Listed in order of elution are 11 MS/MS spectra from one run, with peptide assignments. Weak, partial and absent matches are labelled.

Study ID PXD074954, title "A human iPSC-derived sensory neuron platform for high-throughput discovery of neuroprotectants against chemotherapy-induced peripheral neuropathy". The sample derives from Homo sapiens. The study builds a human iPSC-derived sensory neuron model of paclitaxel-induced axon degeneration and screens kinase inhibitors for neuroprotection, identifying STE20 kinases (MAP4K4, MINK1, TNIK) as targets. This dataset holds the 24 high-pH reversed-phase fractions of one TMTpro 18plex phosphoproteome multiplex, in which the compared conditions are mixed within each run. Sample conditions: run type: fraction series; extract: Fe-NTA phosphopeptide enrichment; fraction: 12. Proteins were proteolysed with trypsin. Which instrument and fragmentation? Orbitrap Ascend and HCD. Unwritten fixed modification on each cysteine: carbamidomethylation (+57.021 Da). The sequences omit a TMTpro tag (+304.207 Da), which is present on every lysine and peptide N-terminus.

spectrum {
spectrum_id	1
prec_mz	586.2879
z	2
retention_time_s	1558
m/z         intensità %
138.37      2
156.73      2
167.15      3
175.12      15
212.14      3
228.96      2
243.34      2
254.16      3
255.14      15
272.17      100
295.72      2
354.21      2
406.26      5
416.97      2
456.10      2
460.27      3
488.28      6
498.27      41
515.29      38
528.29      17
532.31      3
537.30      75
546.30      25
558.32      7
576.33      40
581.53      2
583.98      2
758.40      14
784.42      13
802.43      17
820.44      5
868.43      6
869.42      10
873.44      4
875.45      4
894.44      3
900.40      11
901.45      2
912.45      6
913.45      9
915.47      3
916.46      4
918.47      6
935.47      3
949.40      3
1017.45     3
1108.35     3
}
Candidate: TTS(+79.97)PEPR (confidence 70%); TT(+79.97)SPEPR (confidence 25%)
From protein: Chromosome alignment-maintaining phosphoprotein 1 (CHAMP1, Q96JM3); Position in protein: 273-279; Observed mass: 1170.561 Da
Labelled peaks under the best match: 175.12 -> y1; 254.16 -> y2-H2O; 255.14 -> y2-NH3; 272.17 -> y2; 406.26 -> b1; 498.27 -> y4; 537.30 -> p-H3PO4++; 576.33 -> b3-H3PO4; 802.43 -> b5-H3PO4; 900.40 -> b5

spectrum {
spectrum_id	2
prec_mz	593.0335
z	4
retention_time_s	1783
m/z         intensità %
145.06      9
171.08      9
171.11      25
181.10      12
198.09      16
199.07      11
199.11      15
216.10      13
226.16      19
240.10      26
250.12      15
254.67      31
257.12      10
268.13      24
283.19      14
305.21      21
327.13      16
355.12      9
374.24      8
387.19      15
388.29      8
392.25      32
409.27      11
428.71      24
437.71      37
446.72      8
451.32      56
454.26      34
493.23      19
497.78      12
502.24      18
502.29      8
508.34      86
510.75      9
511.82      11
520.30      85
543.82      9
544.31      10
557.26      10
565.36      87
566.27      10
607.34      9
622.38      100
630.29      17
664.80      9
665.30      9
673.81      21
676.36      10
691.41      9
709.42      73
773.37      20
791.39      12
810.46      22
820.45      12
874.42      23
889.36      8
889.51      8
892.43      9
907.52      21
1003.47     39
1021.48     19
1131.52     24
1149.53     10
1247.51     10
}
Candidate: SQSS(+79.97)DTEQQSPTSGGGK (confidence 90%); SQS(+79.97)SDTEQQSPTSGGGK (confidence 5%)
Mass error: +0.3 ppm; From protein: Eukaryotic translation initiation factor 4B (EIF4B, P23588); Position in protein: 495-511; Observed mass: 2368.105 Da
Labelled peaks under the best match: 145.06 -> internal SG; 171.11 -> internal PT-CO; 181.10 -> internal PT-H2O; 198.09 -> internal QS-H2O; 199.11 -> internal PT; 216.10 -> internal QS; 226.16 -> y1++; 254.67 -> y2++; 257.12 -> internal QQ; 283.19 -> y3++; 305.21 -> cleaved tag; 392.25 -> b1; 451.32 -> y1; 454.26 -> y7++; 497.78 -> y8++; 502.29 -> b2-H2O; 508.34 -> y2; 520.30 -> b2; 565.36 -> y3; 607.34 -> b3; 622.38 -> y4; 676.36 -> b4-H3PO4; 691.41 -> y5-H2O; 709.42 -> y5; 791.39 -> b5-H3PO4; 810.46 -> y6; 889.36 -> b5; 889.51 -> y7-H2O; 892.43 -> b6-H3PO4; 907.52 -> y7; 1021.48 -> b7-H3PO4; 1149.53 -> b8-H3PO4; 1247.51 -> b8

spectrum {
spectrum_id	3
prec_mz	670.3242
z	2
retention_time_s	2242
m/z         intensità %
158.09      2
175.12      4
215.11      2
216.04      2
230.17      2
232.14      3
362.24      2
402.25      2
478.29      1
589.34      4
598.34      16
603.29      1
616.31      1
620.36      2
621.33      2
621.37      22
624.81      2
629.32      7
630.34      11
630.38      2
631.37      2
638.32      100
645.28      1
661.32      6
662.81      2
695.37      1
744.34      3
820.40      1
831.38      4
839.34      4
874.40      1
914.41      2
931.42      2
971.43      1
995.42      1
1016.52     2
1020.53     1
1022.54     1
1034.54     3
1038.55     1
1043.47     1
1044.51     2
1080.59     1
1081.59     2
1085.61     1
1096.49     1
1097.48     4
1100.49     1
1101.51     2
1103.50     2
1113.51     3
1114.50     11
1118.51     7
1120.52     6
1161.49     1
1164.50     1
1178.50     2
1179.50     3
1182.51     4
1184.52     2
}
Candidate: GM(+15.99)SVY(+79.97)GLGR (confidence 90%)
Mass error: +0.8 ppm; From protein: Calponin-3 (CNN3, Q15417); Position in protein: 257-265; Observed mass: 1338.634 Da
Labelled peaks: 158.09 -> y1-NH3; 175.12 -> y1; 215.11 -> y2-NH3; 216.04 -> Imm-Y(ph); 232.14 -> y2; 362.24 -> b1; 402.25 -> y4; 621.33 -> p-H3PO4++; 631.37 -> b4-CH4SO; 638.32 -> p-CH4SO++; 645.28 -> y5; 661.32 -> p-H2O++; 695.37 -> b4; 744.34 -> y6; 831.38 -> y7; 874.40 -> b5-CH4SO; 914.41 -> y8-CH4SO; 931.42 -> b6-CH4SO; 995.42 -> b6; 1044.51 -> b7-CH4SO

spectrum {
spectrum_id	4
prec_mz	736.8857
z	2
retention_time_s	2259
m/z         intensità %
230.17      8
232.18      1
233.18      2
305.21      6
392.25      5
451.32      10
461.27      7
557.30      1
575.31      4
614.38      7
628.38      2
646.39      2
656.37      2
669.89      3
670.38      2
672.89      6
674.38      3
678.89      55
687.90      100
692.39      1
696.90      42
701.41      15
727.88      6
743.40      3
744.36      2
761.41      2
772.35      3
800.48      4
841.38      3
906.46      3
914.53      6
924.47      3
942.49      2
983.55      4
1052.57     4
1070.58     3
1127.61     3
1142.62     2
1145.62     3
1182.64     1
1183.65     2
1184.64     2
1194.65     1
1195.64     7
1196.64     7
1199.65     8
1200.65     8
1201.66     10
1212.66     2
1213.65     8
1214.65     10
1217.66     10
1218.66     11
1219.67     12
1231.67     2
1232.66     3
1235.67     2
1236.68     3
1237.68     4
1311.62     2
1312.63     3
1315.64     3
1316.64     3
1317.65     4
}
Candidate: SS(+79.97)NVSYK (confidence 98%)
Mass error: -0.0 ppm; From protein: Cation-independent mannose-6-phosphate receptor (IGF2R, P11717); Position in protein: 2346-2352; Observed mass: 1471.757 Da
Labelled peaks: 305.21 -> cleaved tag; 392.25 -> b1; 451.32 -> y1; 461.27 -> b2-H3PO4; 575.31 -> b3-H3PO4; 614.38 -> y2; 674.38 -> b4-H3PO4; 687.90 -> p-H3PO4++; 701.41 -> y3; 727.88 -> p-H2O++; 744.36 -> a4; 761.41 -> b5-H3PO4; 772.35 -> b4; 800.48 -> y4; 841.38 -> b5-H2O; 914.53 -> y5; 924.47 -> b6-H3PO4; 983.55 -> y6-H3PO4

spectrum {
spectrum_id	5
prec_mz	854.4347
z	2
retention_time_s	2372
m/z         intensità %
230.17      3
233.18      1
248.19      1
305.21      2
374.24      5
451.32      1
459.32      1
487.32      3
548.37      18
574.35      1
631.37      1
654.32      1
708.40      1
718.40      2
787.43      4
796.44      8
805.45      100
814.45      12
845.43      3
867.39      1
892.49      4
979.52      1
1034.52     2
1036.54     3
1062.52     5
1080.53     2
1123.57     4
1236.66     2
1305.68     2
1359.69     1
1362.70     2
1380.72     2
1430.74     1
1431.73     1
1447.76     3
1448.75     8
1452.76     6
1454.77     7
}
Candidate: S(+79.97)LSGSSPCPK (confidence 99%)
Mass error: -0.7 ppm; From protein: Serine/arginine repetitive matrix protein 2 (SRRM2, Q9UQ35); Position in protein: 778-787; Observed mass: 1706.855 Da
Labelled peaks: 305.21 -> cleaved tag; 451.32 -> y1; 487.32 -> b2-H3PO4; 548.37 -> y2; 574.35 -> b3-H3PO4; 631.37 -> b4-H3PO4; 654.32 -> b3-H2O; 708.40 -> y3; 718.40 -> b5-H3PO4; 845.43 -> p-H2O++; 892.49 -> y5; 979.52 -> y6; 1036.54 -> y7; 1062.52 -> b8-H3PO4; 1123.57 -> y8; 1236.66 -> y9

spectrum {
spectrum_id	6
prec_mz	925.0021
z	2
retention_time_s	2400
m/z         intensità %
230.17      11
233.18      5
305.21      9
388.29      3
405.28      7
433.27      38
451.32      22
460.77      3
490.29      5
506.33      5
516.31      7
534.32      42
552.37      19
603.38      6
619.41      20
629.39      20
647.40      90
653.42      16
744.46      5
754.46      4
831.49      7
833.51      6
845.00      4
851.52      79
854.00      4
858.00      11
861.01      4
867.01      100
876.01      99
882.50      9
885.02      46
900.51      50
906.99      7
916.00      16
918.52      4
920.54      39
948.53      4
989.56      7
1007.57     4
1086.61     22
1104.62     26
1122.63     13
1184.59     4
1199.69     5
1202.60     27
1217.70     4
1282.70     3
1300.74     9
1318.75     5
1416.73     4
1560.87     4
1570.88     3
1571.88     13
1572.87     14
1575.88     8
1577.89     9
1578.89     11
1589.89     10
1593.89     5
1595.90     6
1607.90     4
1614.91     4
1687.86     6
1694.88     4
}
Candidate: QTLPSS(+79.97)PTTTK (confidence 99%)
Mass error: +0.3 ppm; From protein: RNA-binding protein Nova-1 (NOVA1, P51513); Position in protein: 149-159; Observed mass: 1847.990 Da
Labelled peaks: 305.21 -> cleaved tag; 405.28 -> a1; 433.27 -> b1; 451.32 -> y1; 460.77 -> y6-H3PO4++; 506.33 -> a2; 516.31 -> b2-H2O; 534.32 -> b2; 552.37 -> y2; 619.41 -> a3; 629.39 -> b3-H2O; 647.40 -> b3; 653.42 -> y3; 744.46 -> b4; 754.46 -> y4; 831.49 -> b5; 833.51 -> y5-H2O; 851.52 -> y5; 876.01 -> p-H3PO4++; 900.51 -> b6-H3PO4; 916.00 -> p-H2O++; 920.54 -> y6-H3PO4; 1007.57 -> y7-H3PO4; 1104.62 -> y8-H3PO4; 1184.59 -> y8-H2O; 1202.60 -> y8; 1217.70 -> y9-H3PO4; 1318.75 -> y10-H3PO4; 1416.73 -> y10

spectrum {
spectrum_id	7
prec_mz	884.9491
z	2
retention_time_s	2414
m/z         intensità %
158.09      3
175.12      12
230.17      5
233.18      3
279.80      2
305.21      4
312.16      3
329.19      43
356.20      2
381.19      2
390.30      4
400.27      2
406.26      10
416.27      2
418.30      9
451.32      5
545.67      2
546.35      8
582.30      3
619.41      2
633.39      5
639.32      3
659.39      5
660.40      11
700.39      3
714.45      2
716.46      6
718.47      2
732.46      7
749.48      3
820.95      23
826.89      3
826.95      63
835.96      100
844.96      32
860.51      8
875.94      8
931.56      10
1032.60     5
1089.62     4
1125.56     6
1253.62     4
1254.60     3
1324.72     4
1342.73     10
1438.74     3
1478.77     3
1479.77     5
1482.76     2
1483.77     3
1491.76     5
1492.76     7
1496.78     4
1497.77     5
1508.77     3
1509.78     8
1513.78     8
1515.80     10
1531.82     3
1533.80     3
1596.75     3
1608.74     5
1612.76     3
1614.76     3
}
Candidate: LQSVQATGPSS(+79.97)PGR (confidence 95%); LQSVQATGPS(+79.97)SPGR (confidence 5%)
Mass error: -0.3 ppm; From protein: Colorectal mutant cancer protein (MCC, P23508); Position in protein: 284-297; Observed mass: 1767.884 Da
Labelled peaks under the best match: 158.09 -> y1-NH3; 175.12 -> y1; 305.21 -> cleaved tag; 312.16 -> y3-NH3; 329.19 -> y3; 390.30 -> a1; 418.30 -> b1; 546.35 -> b2; 582.30 -> y6-H3PO4; 633.39 -> b3; 639.32 -> y7-H3PO4; 714.45 -> b4-H2O; 732.46 -> b4; 835.96 -> p-H3PO4++; 860.51 -> b5; 875.94 -> p-H2O++; 931.56 -> b6; 1032.60 -> b7; 1089.62 -> b8; 1125.56 -> y12-H3PO4; 1253.62 -> y13-H3PO4; 1342.73 -> b11-H3PO4

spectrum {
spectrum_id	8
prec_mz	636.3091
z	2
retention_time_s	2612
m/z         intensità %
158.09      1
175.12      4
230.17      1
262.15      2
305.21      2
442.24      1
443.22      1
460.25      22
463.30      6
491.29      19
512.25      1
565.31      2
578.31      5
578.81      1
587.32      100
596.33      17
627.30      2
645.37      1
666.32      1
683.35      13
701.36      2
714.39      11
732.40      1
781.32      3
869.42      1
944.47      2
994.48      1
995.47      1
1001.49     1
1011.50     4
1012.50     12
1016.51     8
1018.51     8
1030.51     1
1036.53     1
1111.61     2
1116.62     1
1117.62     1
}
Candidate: WPGS(+79.97)PTSR (confidence 98%)
Mass error: +0.4 ppm; From protein: Forkhead box protein O3 (FOXO3, O43524); Position in protein: 291-298; Observed mass: 1270.604 Da
Labelled peaks: 158.09 -> y1-NH3; 175.12 -> y1; 262.15 -> y2; 305.21 -> cleaved tag; 442.24 -> y4-H2O; 443.22 -> y4-NH3; 460.25 -> y4; 463.30 -> a1; 491.29 -> b1; 587.32 -> p-H3PO4++; 627.30 -> p-H2O++; 645.37 -> b3; 683.35 -> y7-H3PO4; 714.39 -> b4-H3PO4; 781.32 -> y7

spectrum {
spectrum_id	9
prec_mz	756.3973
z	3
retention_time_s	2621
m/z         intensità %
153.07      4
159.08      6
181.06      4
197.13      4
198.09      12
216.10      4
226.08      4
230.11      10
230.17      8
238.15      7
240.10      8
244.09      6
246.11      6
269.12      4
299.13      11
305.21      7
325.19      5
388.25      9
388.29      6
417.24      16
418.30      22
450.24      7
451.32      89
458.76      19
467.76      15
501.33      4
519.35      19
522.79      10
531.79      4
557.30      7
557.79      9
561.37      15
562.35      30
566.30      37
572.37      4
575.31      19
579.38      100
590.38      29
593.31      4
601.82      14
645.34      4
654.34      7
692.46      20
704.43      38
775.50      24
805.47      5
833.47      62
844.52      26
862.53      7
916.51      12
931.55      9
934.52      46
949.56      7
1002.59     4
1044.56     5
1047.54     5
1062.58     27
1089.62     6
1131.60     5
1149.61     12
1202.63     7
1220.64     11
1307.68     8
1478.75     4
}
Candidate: LTANETQSASST(+79.97)LQK (confidence 95%); LTANETQSASS(+79.97)TLQK (confidence 5%)
Mass error: -0.1 ppm; From protein: Isoform 6 of Mitogen-activated protein kinase kinase kinase kinase 4 (MAP4K4, O95819-6); Position in protein: 869-883; Observed mass: 2266.170 Da
Labelled peaks under the best match: 159.08 -> internal SA; 198.09 -> internal QS-H2O; 216.10 -> internal QS; 226.08 -> internal NE-H2O; 230.11 -> internal TQ; 244.09 -> internal NE; 246.11 -> internal SAS; 305.21 -> cleaved tag; 388.25 -> y4-H3PO4++; 418.30 -> b1; 451.32 -> y1; 501.33 -> b2-H2O; 519.35 -> b2; 561.37 -> y2-H2O; 562.35 -> y2-NH3; 572.37 -> b3-H2O; 579.38 -> y2; 590.38 -> b3; 692.46 -> y3; 704.43 -> b4; 775.50 -> y4-H3PO4; 805.47 -> a5; 833.47 -> b5; 862.53 -> y5-H3PO4; 916.51 -> b6-H2O; 934.52 -> b6; 949.56 -> y6-H3PO4; 1044.56 -> b7-H2O; 1047.54 -> y6; 1062.58 -> b7; 1131.60 -> b8-H2O; 1149.61 -> b8; 1202.63 -> b9-H2O; 1220.64 -> b9; 1307.68 -> b10

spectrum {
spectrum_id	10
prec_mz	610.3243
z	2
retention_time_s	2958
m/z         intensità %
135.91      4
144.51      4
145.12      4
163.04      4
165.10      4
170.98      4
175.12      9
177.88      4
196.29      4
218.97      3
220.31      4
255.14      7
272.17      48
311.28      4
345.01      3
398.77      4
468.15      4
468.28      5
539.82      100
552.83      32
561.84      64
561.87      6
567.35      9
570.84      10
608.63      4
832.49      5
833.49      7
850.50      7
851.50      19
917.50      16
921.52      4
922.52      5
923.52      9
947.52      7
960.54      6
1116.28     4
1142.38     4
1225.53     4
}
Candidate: YVLTS(+79.97)PR (confidence 90%)
Mass error: +0.5 ppm; From protein: Coiled-coil domain-containing protein 177 (CCDC177, Q9NQR7); Position in protein: 89-95; Observed mass: 1218.634 Da
Labelled peaks: 175.12 -> y1; 255.14 -> y2-NH3; 272.17 -> y2; 468.28 -> b1; 567.35 -> b2; 850.50 -> b5-H3PO4

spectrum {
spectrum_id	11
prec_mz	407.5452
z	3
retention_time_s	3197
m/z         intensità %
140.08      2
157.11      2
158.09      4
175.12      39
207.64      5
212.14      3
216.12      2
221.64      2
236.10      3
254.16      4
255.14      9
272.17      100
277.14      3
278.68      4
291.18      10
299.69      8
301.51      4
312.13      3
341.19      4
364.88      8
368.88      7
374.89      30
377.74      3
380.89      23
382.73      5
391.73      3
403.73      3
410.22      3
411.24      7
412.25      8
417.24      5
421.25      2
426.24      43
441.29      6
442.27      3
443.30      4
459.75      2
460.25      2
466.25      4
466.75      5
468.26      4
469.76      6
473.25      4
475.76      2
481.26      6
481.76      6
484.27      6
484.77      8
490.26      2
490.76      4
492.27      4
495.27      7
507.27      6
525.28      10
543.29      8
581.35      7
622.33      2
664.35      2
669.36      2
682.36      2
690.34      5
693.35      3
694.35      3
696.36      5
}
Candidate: HRPSS(+79.97)PR (confidence 95%)
Mass error: -0.8 ppm; From protein: Ubiquitin carboxyl-terminal hydrolase 42 (USP42, Q9H9J4); Position in protein: 1112-1118; Observed mass: 1219.614 Da
Labelled peaks: 157.11 -> y1-H2O; 158.09 -> y1-NH3; 175.12 -> y1; 221.64 -> b1++; 254.16 -> y2-H2O; 255.14 -> y2-NH3; 272.17 -> y2; 291.18 -> b2-NH3++; 299.69 -> b2++; 312.13 -> y5++; 341.19 -> y3-H3PO4; 374.89 -> p-H3PO4+++; 382.73 -> b4-H2O++; 391.73 -> b4++; 426.24 -> b5-H3PO4++; 442.27 -> b1; 525.28 -> y5-H3PO4; 581.35 -> b2-NH3